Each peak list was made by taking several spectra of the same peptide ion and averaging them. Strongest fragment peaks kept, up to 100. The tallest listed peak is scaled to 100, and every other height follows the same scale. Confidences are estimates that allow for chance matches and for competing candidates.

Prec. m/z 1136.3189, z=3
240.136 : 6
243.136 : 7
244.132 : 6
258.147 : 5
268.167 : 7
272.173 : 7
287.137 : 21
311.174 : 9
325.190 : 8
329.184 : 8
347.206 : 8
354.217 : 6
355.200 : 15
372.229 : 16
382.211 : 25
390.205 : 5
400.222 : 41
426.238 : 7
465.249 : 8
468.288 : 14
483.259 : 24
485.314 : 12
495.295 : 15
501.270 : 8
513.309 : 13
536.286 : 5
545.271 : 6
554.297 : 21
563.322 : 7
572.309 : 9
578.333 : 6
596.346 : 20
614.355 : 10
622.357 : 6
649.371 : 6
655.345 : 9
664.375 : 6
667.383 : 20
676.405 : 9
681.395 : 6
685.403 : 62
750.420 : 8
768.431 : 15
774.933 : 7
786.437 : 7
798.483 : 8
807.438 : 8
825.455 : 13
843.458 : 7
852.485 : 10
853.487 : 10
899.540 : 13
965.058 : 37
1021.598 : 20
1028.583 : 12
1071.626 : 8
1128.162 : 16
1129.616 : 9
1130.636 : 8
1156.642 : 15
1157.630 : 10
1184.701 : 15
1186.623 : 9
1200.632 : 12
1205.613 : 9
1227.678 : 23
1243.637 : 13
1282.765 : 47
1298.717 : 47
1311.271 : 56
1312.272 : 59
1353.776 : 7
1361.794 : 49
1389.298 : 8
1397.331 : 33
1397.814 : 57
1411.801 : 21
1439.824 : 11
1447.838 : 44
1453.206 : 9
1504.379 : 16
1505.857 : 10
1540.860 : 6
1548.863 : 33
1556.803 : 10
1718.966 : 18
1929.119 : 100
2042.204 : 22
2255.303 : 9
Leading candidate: LGSAALTATGPVLNVLPLGIHIAAQETLPQLATR (almost certain, 99%)
PTMs: none; Elemental formula: C153H260N42O45; Calculated monoisotopic mass: 3405.9348 Da; Bonds covered: 22 of 33; Order taken from the database: L1-S3, A8-T9, P11-V12, N14-V15, P17-L18, G19-I20, P29-L31, A32-R34
Assigned peaks: b3-H2O+ at 240.136, b3+ at 258.147, int PLG at 268.167, int GSAA at 287.137, b4-H2O+ at 311.174, b4+ at 329.184, y3+ at 347.206, int TGPV at 355.200, a5+ at 372.229, b5-H2O+ at 382.211, b5+ at 400.222, a6+ at 485.314, b6-H2O+ at 495.295, b6+ at 513.309, b7-H2O+ at 596.346, b7+ at 614.355, b8-H2O+ at 667.383, b9-H2O+ at 768.431, y14++ at 774.933, b9+ at 786.437, y7+ at 798.483, b10-H2O+ at 825.455, b10+ at 843.458, y8+ at 899.540, y18++ at 965.058, y19++ at 1021.598, y9+ at 1028.583, y21++ at 1128.162, y10+ at 1156.642, y10+ 13C at 1157.630, y22++ at 1184.701, y11+ at 1227.678, y24++ at 1282.765, y12+ at 1298.717, y25++ at 1311.271, b28++ at 1361.794, y13+ at 1411.801, y28++ at 1447.838, y29++ at 1504.379, y14+ at 1548.863, y16+ at 1718.966, y18+ at 1929.119, y19+ at 2042.204, y21+ at 2255.303

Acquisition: Species: Escherichia coli. Fragment ions were generated by HCD.